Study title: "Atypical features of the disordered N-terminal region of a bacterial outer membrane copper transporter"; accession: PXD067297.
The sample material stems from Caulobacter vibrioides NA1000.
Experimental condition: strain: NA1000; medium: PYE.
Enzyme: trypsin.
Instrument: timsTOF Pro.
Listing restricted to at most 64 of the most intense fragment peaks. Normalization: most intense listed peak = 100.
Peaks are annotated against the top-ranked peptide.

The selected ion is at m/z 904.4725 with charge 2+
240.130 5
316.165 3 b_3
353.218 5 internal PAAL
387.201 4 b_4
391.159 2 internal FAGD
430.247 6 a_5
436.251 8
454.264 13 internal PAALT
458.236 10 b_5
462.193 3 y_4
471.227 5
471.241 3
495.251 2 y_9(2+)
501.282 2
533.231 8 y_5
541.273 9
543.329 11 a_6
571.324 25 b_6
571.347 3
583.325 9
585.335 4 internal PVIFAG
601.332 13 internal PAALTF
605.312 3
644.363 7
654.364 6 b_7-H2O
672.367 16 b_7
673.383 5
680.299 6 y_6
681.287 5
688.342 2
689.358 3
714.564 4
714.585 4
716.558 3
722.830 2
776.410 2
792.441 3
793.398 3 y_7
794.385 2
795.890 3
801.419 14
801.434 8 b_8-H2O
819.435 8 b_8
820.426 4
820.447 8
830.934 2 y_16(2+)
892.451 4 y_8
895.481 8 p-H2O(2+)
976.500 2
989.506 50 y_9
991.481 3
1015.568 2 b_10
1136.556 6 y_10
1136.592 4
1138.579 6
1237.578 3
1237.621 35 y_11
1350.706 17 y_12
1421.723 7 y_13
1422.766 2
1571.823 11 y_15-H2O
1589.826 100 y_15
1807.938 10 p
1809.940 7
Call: FAPAALTFPVIFAGDDR, almost certain, 99%
Modifications: none
Precursor error: -0.0 ppm
Share of listed intensity explained: 74%
Precursor neutral mass: 1806.930 Da
Termini: one end was not made by the enzyme
Stretches of unproven order: G14-R17